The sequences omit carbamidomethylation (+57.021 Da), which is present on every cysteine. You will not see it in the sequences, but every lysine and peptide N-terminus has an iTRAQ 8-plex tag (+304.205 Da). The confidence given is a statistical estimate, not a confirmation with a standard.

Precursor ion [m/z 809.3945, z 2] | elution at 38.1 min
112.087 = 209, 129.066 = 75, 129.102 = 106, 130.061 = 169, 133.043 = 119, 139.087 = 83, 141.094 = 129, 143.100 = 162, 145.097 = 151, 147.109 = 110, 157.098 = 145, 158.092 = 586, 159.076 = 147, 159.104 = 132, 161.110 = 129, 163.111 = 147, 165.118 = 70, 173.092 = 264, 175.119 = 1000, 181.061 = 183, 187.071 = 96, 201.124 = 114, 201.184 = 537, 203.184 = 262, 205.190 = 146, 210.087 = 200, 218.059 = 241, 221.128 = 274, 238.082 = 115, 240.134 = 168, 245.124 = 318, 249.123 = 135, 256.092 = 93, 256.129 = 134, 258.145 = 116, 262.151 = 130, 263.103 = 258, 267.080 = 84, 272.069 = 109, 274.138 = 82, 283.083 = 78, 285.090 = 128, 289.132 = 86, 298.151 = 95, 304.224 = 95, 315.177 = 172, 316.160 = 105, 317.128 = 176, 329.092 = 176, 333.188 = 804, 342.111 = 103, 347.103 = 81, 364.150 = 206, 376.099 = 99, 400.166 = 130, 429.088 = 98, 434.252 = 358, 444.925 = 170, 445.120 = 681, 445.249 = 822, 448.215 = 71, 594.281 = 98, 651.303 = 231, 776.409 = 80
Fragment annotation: 175.119 y1, 262.151 y2, 333.188 y3, 448.215 y4, 434.252 b1, 594.281 b2, 651.303 b3, 158.092 y1-NH3, 245.124 y2-NH3, 315.177 y3-H2O, 316.160 y3-NH3, 240.134 int(GVT-H2O), 256.129 int(TAT-H2O), 258.145 int(GVT), 274.138 int(TAT), 317.128 int(CGV), 364.150 int(TFD), 112.087 Imm-R-NH3, 133.043 Imm-C(cam)
Potential peptides:
1. ECGVTATFDASR - 0.99
PTMs: only the fixed ones
Calculated monoisotopic mass: 1616.7771 Da
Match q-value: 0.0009
Observed mass: 1616.774 Da
Residues whose order the peaks leave open: V4-F8

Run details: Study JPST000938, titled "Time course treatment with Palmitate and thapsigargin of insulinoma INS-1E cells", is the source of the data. Sampled organism(s): Rattus rattus. Conditions of this sample: material: INS-1E insulinoma cells; strain: INS-1E. Proteolytic enzyme: trypsin. Fragmentation by HCD; spectra measured on LTQ Orbitrap Velos.